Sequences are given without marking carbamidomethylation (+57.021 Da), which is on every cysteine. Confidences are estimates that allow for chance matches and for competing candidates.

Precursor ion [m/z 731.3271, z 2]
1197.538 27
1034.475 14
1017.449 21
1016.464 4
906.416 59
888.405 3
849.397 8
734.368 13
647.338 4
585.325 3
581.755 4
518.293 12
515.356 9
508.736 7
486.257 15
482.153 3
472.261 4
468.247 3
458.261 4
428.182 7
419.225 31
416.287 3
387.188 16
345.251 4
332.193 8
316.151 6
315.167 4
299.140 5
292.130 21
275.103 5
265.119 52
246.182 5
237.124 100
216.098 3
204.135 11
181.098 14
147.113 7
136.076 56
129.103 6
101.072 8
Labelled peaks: a2+ = 237.124; y9+ = 906.416; immonium Y = 136.076; b2+ = 265.119; y4+ = 419.225; y11+ = 1197.538; internal YQ = 292.130; y10-NH3+ = 1017.449; y10+ = 1034.475; y7+ = 734.368; y5+ = 518.293; y2+ = 204.135; immonium Q = 101.072; y8+ = 849.397; y3+ = 332.193; y10-H2O++ = 508.736; b3+ = 428.182; y1+ = 147.113; y1-H2O+ = 129.103; internal SEV = 316.151; y6+ = 647.338; y10-H2O+ = 1016.464; y3-NH3+ = 315.167; internal SQ = 216.098; y9-H2O+ = 888.405
Peptide call: TYYQGDSEVSQGK, probability 99%
Precursor mass error: -1.6 ppm
Intensity explained: 84%
Backbone bonds with an ion: 11 of 12
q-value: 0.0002
Protein match: GRIP and coiled-coil domain-containing protein 2-like (LOC116301995, A0A6P8IJG5)
Location: 944-956
Measured neutral mass: 1460.640 Da
Stretches of unproven order: T1-Y2

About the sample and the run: The sample originates from Actinia fragacea. Recorded for this sample: extract: SDT buffer protein extract, trypsin digest. Enzyme: trypsin. Instrument used: Q Exactive HF. Fragmentation used: HCD.